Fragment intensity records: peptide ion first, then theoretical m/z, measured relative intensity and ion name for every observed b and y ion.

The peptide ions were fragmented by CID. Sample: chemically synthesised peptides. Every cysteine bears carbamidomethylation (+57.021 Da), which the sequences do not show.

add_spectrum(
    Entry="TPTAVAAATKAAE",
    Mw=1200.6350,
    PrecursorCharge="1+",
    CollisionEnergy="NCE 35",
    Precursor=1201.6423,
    mz=[418.2296,470.2609,519.2773,541.2980,590.3144,612.3351,661.3515,683.3723,732.3887,784.4199,831.4570,902.4942,912.5149,983.5520,1003.5419,1054.5891],
    relInt=[10,20,30,50,30,80,50,120,50,100,10,20,170,700,50,1000],
    annotation=["y4+","b5+","y5+","b6+","y6+","b7+","y7+","b8+","y8+","b9+","y9+","y10+","b10+","b11+","y11+","b12+"]
)

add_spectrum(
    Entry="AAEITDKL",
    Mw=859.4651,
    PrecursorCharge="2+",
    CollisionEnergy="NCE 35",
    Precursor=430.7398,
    mz=[132.1019,143.0815,238.6394,260.1969,272.1241,359.7027,365.1925,375.2238,385.2082,395.2213,476.2715,486.2558,589.3555,601.2828,718.3981,729.3777,789.4352],
    relInt=[130,330,20,100,410,270,110,270,400,80,1000,150,740,110,870,620,50],
    annotation=["y1+","b2+","y4++","y2+","b3+","y6++","b7++","y3+","b4+","y7++","y4+","b5+","y5+","b6+","y6+","b7+","y7+"]
)

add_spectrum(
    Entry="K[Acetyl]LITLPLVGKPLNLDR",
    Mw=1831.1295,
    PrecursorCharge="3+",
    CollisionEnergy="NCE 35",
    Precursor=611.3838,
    mz=[175.1190,199.1441,284.1969,290.1459,315.6821,354.7364,364.2085,397.2809,403.2299,411.2784,428.2560,456.7667,460.8126,489.3233,498.3286,506.3009,553.3708,562.8430,601.8972,630.3569,667.9114,708.4655,718.4352,727.4097,772.0027,774.9772,821.5495,829.5162,831.5193,855.5047,912.5261,977.6394,1011.5945],
    relInt=[10,10,120,10,20,20,20,100,10,40,10,20,20,20,90,40,10,40,300,10,90,10,280,130,20,1000,30,50,90,10,40,10,10],
    annotation=["y1+","b3++","b2+","y2+","y5++","b6++","y6++","b3+","y3+","b7++","y7++","y8++","b8++","b9++","b4+","y9++","b10++","y10++","b11++","y5+","y12++","b6+","y13++","y6+","b14++","y14++","b7+","b15++","y15++","y7+","y8+","b9+","y9+"]
)

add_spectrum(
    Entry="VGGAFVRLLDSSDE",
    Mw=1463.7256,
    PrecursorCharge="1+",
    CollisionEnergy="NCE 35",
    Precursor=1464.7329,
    mz=[687.3937,800.4777,913.5618,1028.5887,1115.6207,1202.6528,1308.6431,1317.6797],
    relInt=[40,20,30,1000,20,10,50,640],
    annotation=["b7+","b8+","b9+","b10+","b11+","b12+","y12+","b13+"]
)

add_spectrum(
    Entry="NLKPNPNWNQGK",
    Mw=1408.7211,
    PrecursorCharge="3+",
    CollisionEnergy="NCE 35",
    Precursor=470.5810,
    mz=[147.1128,204.1343,227.1446,228.1343,316.6612,332.1928,356.2292,373.6826,389.7140,422.2090,446.2358,453.2820,482.7536,527.7569,539.7751,567.3250,591.8044,603.8044,632.3151,648.3464,664.3777,746.3580,778.4206,843.4108],
    relInt=[30,50,50,10,80,70,550,20,270,1000,260,290,130,770,30,440,30,100,430,100,80,20,40,20],
    annotation=["y1+","y2+","b4++","b2+","y5++","y3+","b3+","y6++","b7++","y7++","y4+","b4+","b8++","y9++","b9++","b5+","y10++","b10++","y5+","y11++","b6+","y6+","b7+","y7+"]
)

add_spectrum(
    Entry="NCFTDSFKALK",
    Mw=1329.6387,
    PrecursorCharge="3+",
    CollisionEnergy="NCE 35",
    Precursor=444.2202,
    mz=[275.0808,331.2340,347.2183,404.7318,422.1493,455.2556,528.7899,608.8052,638.2239],
    relInt=[130,20,70,50,20,260,1000,160,10],
    annotation=["b2+","y3+","y6++","y7++","b3+","y8++","y9++","y10++","b5+"]
)

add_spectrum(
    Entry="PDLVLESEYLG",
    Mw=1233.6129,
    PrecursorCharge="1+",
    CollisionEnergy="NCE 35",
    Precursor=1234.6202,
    mz=[425.2395,538.3235,667.3661,754.3981,810.3880,883.4407,1046.5040,1159.5881],
    relInt=[30,60,190,70,30,260,870,1000],
    annotation=["b4+","b5+","b6+","b7+","y7+","b8+","b9+","b10+"]
)

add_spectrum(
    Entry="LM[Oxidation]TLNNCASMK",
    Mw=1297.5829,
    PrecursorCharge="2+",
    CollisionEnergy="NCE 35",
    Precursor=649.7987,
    mz=[261.1267,278.1533,298.6302,362.1744,365.1853,412.6731,436.2224,469.2151,475.2585,519.7390,589.3014,593.2567,596.2531,703.3444,710.2960,824.3389,863.3750,934.4121,937.4230,1021.4442,1038.4707,1152.4846],
    relInt=[156,22,44,133,133,22,89,67,67,44,67,200,133,44,133,422,22,44,267,89,1000,111],
    annotation=["b2+","y2+","y5++","b3+","y3+","y7++","y4+","y8++","b4+","y9++","b5+","y10++","y5+","b6+","y6+","y7+","b7+","b8+","y8+","b9+","y9+","b10+"]
)